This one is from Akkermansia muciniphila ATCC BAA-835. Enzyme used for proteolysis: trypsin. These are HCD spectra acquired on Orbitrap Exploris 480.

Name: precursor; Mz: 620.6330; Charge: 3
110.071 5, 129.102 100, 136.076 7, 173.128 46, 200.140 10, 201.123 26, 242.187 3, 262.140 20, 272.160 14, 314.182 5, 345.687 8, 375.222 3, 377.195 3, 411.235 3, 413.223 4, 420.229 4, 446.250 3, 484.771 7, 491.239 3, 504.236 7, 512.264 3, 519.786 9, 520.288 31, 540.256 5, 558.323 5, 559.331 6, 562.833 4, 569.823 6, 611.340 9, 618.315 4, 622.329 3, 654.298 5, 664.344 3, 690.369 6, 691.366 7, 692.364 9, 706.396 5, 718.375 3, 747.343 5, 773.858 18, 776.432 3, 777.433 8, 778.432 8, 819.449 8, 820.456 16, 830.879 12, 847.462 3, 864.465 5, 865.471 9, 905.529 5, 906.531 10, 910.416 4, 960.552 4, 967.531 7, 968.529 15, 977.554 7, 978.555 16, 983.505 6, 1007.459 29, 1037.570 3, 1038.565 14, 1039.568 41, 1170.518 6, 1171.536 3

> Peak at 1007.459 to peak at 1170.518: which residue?
The interval measures 163.059 and matches tyrosine (Y), residue mass 163.063.

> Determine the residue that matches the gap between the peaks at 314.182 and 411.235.
Gap 97.053: proline (P), residue mass 97.053.

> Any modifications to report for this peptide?
Modifications to report: none.

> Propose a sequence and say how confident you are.
AKNPAAHYPYENGGGWK, probability 99%

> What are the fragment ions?
747.343	y7+
1007.459	y9+
504.236	y9++
1170.518	y10+
654.298	y11++
773.858	y14++
830.879	y15++
200.140	b2+
314.182	b3+
411.235	b4+
690.369	b7+
345.687	b7++
129.102	y1-H2O+
110.071	imm. H
136.076	imm. Y
Probably mixed in: TVAFKASSALKD (2+), giving b2+ 201.123, y2+ 262.140, b3+ 272.160, y3+ 375.222, y7+ 691.366, y10+ 1037.570